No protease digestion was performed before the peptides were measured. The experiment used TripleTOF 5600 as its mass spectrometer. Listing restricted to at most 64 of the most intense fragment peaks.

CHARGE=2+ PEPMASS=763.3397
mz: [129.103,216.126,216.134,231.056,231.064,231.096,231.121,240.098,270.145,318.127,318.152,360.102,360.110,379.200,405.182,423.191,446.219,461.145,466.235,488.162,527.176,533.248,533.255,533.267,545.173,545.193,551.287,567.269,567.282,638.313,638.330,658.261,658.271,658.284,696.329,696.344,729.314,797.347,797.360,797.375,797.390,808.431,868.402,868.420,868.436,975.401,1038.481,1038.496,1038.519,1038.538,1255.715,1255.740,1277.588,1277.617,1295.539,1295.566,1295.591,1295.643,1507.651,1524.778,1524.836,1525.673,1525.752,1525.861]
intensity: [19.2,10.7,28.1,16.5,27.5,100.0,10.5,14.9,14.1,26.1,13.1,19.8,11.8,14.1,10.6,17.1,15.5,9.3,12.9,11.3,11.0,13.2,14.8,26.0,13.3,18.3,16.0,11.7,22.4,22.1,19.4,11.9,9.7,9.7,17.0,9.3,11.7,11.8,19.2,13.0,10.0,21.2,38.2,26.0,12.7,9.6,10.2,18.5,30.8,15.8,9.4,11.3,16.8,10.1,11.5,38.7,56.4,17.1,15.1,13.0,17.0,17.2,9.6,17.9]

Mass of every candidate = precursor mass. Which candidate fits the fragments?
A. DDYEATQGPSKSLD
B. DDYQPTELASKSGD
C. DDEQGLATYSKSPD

C; DDEQGLATYSKSPD.

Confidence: very high, 99%
Peak assignments:
* 231.096 = y_2
* 1295.591 = y_12
* 1295.566 = b_12
* 868.402 = y_8
* 1038.519 = y_10
* 216.134 = int. SK
* 231.064 = b_2
* 318.127 = y_3
* 360.102 = b_3
* 545.193 = b_5
* 696.329 = y_6
* 1277.588 = b_12-H2O
* 446.219 = y_4
* 533.255 = y_5
* 379.200 = int. YSK
* 797.375 = y_7
* 729.314 = b_7
* 488.162 = b_4
* 527.176 = b_5-H2O
* 658.271 = b_6
* 975.401 = b_9-H2O